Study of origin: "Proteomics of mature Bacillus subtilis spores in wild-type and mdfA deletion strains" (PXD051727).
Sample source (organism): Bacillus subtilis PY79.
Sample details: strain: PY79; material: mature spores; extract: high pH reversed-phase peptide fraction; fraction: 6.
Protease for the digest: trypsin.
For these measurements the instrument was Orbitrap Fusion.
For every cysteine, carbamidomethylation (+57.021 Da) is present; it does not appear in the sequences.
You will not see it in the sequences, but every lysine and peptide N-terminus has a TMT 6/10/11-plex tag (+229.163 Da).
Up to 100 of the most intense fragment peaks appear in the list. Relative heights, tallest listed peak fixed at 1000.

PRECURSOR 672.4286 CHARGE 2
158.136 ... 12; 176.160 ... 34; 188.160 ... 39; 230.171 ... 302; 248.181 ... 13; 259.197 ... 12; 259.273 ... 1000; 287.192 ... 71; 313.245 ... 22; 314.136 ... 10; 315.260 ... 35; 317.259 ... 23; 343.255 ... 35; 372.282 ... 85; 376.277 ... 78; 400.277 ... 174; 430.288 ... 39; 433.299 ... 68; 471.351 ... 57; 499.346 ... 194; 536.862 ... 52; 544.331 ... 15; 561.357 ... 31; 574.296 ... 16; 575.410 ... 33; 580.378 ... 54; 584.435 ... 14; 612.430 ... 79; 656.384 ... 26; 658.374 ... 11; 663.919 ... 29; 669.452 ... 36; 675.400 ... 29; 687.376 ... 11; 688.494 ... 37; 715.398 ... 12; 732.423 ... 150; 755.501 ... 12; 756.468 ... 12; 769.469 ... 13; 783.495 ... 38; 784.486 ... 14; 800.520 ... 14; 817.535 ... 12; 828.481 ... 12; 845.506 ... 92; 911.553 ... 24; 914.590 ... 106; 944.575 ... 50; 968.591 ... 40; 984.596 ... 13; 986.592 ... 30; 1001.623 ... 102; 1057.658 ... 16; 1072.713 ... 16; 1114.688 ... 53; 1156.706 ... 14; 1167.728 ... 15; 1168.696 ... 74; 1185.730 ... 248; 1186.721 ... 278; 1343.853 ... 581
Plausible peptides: {"GLVIGNQGK": "90%"}
PTMs: only the fixed ones
Formula: C54[13C]8H108N14[15N]2O16
Theoretical neutral mass: 1342.8338 Da
Share of listed intensity explained: 47%
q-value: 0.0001
Protein's organism: Bacillus subtilis
Observed mass: 1342.843 Da
Fragment annotation: 1343.853 is precursor | 230.171 is intact tag | 499.346 is b3 | 400.277 is b2 | 732.423 is y5 | 845.506 is y6 | 372.282 is a2 | 612.430 is b4 | 376.277 is y1 | 287.192 is b1 | 433.299 is y2 | 471.351 is a3 | 944.575 is y7 | 783.495 is b6 | 669.452 is b5 | 561.357 is y3 | 675.400 is y4 | 663.919 is precursor-NH3++ | 911.553 is b7 | 1057.658 is y8 | 544.331 is y3-NH3 | 584.435 is a4 | 715.398 is y5-NH3 | 755.501 is a6 | 828.481 is y6-NH3 | 259.197 is a1 | 658.374 is y4-NH3